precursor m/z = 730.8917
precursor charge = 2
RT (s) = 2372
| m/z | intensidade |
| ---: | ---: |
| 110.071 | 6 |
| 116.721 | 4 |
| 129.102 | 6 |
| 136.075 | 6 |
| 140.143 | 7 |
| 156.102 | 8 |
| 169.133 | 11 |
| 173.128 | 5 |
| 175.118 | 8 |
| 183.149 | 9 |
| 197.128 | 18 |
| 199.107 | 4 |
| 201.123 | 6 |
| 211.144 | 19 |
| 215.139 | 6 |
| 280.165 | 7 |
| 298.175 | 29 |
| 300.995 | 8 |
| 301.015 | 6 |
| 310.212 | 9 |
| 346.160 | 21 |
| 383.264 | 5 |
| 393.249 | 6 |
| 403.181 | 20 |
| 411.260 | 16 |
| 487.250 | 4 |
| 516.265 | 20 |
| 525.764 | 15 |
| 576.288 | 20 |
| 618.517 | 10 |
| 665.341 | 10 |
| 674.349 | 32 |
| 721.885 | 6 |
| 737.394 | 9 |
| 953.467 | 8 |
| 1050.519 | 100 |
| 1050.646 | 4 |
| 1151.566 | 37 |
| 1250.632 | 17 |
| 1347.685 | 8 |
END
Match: IPVTPSESFQK(+72.02)R
Estimated confidence: 80%
Also possible: none found
Neutral mass: 1459.769 Da
Matched peaks: 175.118 is y(1), 737.394 is y(5), 953.467 is y(7), 1050.519 is y(8), 525.764 is y(8) 2+, 1151.566 is y(9), 576.288 is y(9) 2+, 1250.632 is y(10), 1347.685 is y(11), 674.349 is y(11) 2+, 211.144 is b(2), 310.212 is b(3), 411.260 is b(4), 665.341 is y(11)-H2O 2+, 393.249 is b(4)-H2O, 183.149 is a(2), 383.264 is a(4), 721.885 is prec-H2O 2+, 169.133 is internal PV-CO, 173.128 is internal VT-CO, 197.128 is internal PV, 199.107 is internal TP, 201.123 is internal VT, 280.165 is internal PVT-H2O, 298.175 is internal PVT

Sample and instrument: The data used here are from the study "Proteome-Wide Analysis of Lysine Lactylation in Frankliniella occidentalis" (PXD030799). The sample was taken from Frankliniella sp. BIOUG14947-G11. Protease: trypsin. Spectra from Q Exactive HF, fragmentation method HCD.